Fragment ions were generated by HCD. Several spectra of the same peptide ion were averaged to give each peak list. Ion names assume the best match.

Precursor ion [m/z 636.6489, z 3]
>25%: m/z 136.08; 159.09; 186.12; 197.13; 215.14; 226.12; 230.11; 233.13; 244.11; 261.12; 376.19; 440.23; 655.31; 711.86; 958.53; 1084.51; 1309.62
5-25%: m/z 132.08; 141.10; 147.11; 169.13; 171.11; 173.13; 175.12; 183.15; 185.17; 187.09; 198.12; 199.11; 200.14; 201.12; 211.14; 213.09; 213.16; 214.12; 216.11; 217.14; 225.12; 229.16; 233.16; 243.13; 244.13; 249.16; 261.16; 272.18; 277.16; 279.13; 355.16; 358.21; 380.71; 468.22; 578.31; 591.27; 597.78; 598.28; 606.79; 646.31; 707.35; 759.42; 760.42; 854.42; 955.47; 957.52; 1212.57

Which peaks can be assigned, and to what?
147.11 y(1) +K, 578.31 y(5), 707.35 y(6) +E, 854.42 y(7) +F, 955.47 y(8) +T, 1084.51 y(9) +E, 1212.57 y(10) +Q, 606.79 y(10)²⁺, 1309.62 y(11) +P, 655.31 y(11)²⁺, 711.86 y(12)²⁺ +L, 243.13 b(2) +EL, 597.78 y(10)-H2O²⁺, 598.28 y(10)-NH3²⁺, 646.31 y(11)-H2O²⁺, 225.12 b(2)-H2O, 468.22 b(4)-H2O, 215.14 a(2), 355.16 PQE internal, 159.09 immonium W

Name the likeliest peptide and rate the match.
ELGWLPQETFESGMRK, secure

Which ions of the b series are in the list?
b2.

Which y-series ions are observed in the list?
y1, y5, y6, y7, y8, y9, y10, y11 and y12.